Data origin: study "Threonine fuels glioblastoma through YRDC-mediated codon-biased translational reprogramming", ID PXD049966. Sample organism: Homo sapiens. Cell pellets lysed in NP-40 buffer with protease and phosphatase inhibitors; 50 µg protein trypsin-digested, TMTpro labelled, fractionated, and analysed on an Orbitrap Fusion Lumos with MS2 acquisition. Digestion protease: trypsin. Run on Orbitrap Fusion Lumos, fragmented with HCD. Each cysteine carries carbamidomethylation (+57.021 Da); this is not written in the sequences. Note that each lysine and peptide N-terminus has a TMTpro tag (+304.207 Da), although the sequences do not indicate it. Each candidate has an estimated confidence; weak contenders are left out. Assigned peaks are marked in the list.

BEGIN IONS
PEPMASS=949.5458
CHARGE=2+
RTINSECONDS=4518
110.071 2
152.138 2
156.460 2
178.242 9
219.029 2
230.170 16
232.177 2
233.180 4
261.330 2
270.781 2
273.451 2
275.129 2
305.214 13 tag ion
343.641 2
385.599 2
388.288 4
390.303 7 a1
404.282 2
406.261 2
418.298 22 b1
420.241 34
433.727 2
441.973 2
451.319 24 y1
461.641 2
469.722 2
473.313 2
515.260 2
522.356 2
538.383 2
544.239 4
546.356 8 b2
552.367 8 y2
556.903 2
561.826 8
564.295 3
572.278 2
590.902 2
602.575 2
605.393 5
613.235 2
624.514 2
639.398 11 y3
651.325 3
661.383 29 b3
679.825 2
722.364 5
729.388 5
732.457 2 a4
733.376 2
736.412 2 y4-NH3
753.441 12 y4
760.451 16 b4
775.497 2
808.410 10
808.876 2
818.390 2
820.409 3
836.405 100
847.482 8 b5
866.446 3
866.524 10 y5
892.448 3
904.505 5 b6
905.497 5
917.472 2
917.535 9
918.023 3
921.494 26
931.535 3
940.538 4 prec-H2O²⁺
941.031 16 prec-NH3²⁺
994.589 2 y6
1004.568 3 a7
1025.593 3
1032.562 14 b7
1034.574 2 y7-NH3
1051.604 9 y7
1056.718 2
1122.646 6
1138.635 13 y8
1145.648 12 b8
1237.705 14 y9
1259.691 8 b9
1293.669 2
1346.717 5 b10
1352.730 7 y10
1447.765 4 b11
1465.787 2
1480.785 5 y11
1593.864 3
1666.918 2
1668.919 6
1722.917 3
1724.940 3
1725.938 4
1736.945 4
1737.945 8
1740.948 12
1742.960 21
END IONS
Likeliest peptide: LQDVSGQLNSTK (99%)
Molecular formula: C69[13C]14H142N18[15N]4O27
Calculated mass: 1897.0766 Da
Backbone bonds with an ion: 11 of 11
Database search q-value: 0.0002
Protein match: Bromodomain-containing protein 2 (BRD2, P25440)
Organism: Homo sapiens
Order not fixed by the main ion series: none